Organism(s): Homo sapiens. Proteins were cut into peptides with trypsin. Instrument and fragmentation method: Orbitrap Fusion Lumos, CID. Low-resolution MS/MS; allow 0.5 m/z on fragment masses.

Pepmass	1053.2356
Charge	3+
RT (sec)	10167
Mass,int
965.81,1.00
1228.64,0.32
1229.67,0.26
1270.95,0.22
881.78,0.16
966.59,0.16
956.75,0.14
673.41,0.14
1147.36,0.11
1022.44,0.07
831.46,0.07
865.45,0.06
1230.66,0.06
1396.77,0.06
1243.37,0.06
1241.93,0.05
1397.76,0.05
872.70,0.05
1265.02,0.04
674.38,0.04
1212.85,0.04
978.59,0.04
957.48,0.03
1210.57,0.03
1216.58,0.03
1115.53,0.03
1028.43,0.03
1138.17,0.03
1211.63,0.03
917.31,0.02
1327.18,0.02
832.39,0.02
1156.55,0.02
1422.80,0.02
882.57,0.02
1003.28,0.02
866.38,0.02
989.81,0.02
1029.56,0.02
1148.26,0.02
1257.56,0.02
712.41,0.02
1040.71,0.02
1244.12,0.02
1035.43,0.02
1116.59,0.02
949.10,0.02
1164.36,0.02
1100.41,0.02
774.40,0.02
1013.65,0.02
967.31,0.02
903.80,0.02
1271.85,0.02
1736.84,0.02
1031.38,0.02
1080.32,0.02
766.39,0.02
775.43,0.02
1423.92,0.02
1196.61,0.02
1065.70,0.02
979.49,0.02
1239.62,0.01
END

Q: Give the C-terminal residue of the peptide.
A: K, that is, lysine.

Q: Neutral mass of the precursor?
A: Result 3156.685 Da; calc: (m/z − 1.00728) × 3.

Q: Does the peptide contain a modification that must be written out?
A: Yes. Reportable: a TMT 6/10/11-plex tag on K27.

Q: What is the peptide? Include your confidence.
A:
#1 IEEPSPIVYSLPAPELPEAFFGTPISK[+229.1629] (confidence 99%)

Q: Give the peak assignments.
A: 673.41 -> y4, 674.38 -> y4 M+1, 766.39 -> b7, 831.46 -> y6, 832.39 -> y6 M+1, 865.45 -> b8, 866.38 -> b8 M+1, 881.78 -> y14 2+, 956.75 -> y16-H2O 2+, 965.81 -> y16 2+, 978.59 -> y7, 979.49 -> y7 M+1, 1028.43 -> b9, 1029.56 -> b9 M+1, 1115.53 -> b10, 1116.59 -> b10 M+1, 1138.17 -> y19-H2O 2+, 1147.36 -> y19 2+, 1210.57 -> b11-H2O, 1211.63 -> b11-H2O M+1, 1228.64 -> b11, 1229.67 -> b11 M+1, 1243.37 -> b23 2+, 1396.77 -> b13, 1397.76 -> b13 M+1, 1422.80 -> y11, 1423.92 -> y11 M+1

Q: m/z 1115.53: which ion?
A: For m/z 1115.53, the assignment is b10: the first 10 residues (IEEPSPIVYS), charge 1+.

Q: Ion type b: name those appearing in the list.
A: b7, b8, b9, b10, b11, b13 and b23.

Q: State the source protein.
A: Protein ELYS (AHCTF1, Q8WYP5), residues 1083 to 1109.

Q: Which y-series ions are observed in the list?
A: y4, y6, y7, y11, y14, y16 and y19.